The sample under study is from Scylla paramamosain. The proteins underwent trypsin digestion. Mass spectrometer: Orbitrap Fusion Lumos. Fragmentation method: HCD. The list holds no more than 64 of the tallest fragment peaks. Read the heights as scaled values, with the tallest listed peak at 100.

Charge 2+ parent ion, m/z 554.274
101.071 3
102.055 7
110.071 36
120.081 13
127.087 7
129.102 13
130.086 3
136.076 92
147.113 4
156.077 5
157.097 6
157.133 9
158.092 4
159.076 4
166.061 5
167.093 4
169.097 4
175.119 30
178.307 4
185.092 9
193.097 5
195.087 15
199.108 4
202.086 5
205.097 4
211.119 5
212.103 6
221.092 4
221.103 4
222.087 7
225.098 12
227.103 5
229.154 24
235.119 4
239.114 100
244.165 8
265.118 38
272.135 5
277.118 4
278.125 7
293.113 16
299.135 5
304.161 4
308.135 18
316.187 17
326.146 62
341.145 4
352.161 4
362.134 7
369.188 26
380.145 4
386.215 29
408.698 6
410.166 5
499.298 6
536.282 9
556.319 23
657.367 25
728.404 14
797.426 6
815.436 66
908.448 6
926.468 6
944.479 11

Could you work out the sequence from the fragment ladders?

The precursor sits at m/z 554.274 with charge 2+, so the neutral mass is 1106.533 Da.

The y series goes from the C-terminus, and its starting value is water plus a proton (19.018):
y1 175.119: +156.101 = R
y3 386.215: +211.096 = a gap (could be N + P, in either order)
y4 499.298: +113.083 = L/I
y5 556.319: +57.021 = G
y6 657.367: +101.048 = T
y7 728.404: +71.037 = A
y8 815.436: +87.032 = S
y9 944.479: +129.043 = E
Step from the final y ion to the whole peptide (MH+): 163.06 = Y

From the N-terminus, the b series, with one proton (1.007) as its origin:
b2 293.113: +292.106 = a gap (could be E + Y, in either order)
b3 380.145: +87.032 = S

That gives YESATGL[gap 211.096]R; these steps do not settle the rest. L = Leu or Ile.

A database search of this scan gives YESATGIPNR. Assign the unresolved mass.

211.096: PN, 211.096 by calculation
Total: 1106.536 Da calculated, 1106.533 Da from the precursor.

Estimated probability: 99%
Fragment assignments:
136.076 → immonium Y
815.436 → y8
265.118 → a2
175.119 → y1
386.215 → y3
369.188 → y3-NH3
657.367 → y6
556.319 → y5
293.113 → b2
728.404 → y7
944.479 → y9
362.134 → b3-H2O
102.055 → immonium E
212.103 → internal PN
499.298 → y4
797.426 → y8-H2O
926.468 → y9-H2O
272.135 → y2-NH3
158.092 → y1-NH3
159.076 → internal SA
380.145 → b3